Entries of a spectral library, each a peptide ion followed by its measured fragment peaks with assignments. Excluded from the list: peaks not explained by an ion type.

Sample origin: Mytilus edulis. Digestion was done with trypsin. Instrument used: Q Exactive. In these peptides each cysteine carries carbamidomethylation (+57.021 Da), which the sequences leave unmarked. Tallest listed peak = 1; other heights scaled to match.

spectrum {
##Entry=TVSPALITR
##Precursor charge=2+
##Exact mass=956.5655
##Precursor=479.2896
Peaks
70.065;0.251 (P immonium)
72.081;0.447 (V immonium)
74.060;0.067 (a1)
86.096;0.679 (L/I immonium)
141.102;0.055 (int(PA-CO))
157.097;0.095 (int(SP-CO))
169.096;0.113 (int(PA))
173.128;1.000 (a2)
175.118;0.228 (y1)
185.091;0.076 (int(SP))
201.123;0.350 (b2)
256.128;0.074 (int(SPA))
276.165;0.048 (y2)
282.179;0.061 (int(PAL))
335.715;0.210 (y6++)
369.213;0.042 (int(SPAL))
389.250;0.096 (y3)
502.333;0.165 (y4)
573.369;0.241 (y5)
670.422;0.361 (y6)
757.454;0.590 (y7)
}
Confidence: secure, 99%

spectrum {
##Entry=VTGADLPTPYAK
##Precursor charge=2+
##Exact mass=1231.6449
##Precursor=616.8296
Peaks
86.096;0.314 (L/I immonium)
129.102;0.219 (y1-H2O)
130.086;0.101 (y1-NH3)
136.075;0.106 (Y immonium)
147.112;0.164 (y1)
159.076;0.203 (int(TG))
173.128;0.534 (a2)
183.112;0.138 (b2-H2O)
201.123;0.383 (b2)
218.149;0.174 (y2)
230.113;0.109 (int(TGA))
233.127;0.090 (int(PY-CO))
240.133;0.233 (b3-H2O)
244.092;0.180 (int(GAD))
258.144;0.080 (b3)
261.123;0.177 (int(PY))
329.181;0.089 (b4)
332.160;0.156 (int(PYA))
345.139;0.217 (int(TGAD))
478.264;1.000 (y4)
579.311;0.074 (y5)
658.354;0.165 (y6-H2O)
676.364;0.880 (y6)
789.448;0.247 (y7)
904.476;0.246 (y8)
975.508;0.134 (y9)
1032.532;0.509 (y10)
1133.580;0.117 (y11)
}
Confidence: secure, 99%